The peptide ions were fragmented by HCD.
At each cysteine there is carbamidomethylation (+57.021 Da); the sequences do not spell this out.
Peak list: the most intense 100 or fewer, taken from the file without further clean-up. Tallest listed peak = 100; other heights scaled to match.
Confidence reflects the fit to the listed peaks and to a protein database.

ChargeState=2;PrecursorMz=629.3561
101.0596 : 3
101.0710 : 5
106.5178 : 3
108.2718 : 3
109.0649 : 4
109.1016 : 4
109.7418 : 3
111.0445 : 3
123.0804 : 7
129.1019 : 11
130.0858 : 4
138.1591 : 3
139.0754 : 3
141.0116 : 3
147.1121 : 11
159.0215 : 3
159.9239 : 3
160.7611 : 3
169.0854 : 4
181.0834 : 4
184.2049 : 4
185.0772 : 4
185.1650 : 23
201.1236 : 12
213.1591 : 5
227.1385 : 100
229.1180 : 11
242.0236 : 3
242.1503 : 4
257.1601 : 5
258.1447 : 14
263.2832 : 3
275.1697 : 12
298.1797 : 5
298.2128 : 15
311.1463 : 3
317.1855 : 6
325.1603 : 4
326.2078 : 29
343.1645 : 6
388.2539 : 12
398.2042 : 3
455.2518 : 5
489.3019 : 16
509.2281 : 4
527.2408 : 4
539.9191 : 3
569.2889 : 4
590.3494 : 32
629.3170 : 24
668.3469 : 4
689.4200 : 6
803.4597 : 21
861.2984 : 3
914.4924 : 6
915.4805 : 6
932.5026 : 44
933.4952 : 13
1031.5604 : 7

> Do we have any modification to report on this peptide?
Yes; acetylation on the N-terminus.

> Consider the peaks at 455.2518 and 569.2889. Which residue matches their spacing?
The interval measures 114.0371 and matches asparagine (N), residue mass 114.0429.

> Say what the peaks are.
147.1121 is y1 +K, 275.1697 is y2 +Q, 388.2539 is y3 +L, 489.3019 is y4 +T, 590.3494 is y5 +T, 689.4200 is y6 +V, 803.4597 is y7 +N, 932.5026 is y8 +E, 1031.5604 is y9 +V, 227.1385 is b2 +[Acetyl]-AL, 326.2078 is b3 +V, 455.2518 is b4 +E, 569.2889 is b5 +N, 129.1019 is y1-H2O, 130.0858 is y1-NH3, 257.1601 is y2-H2O, 258.1447 is y2-NH3, 914.4924 is y8-H2O, 915.4805 is y8-NH3, 298.2128 is a3, 185.1650 is internal LV-CO, 201.1236 is internal VT, 213.1591 is internal LV, 229.1180 is internal VE, 242.1503 is internal LQ, 101.0710 is imm(Q)

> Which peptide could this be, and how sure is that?
[Acetyl]-ALVENVTTLQK - 99%

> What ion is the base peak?
Peak m/z 227.1385 -> b2: the first 2 residues (AL), charge 1+.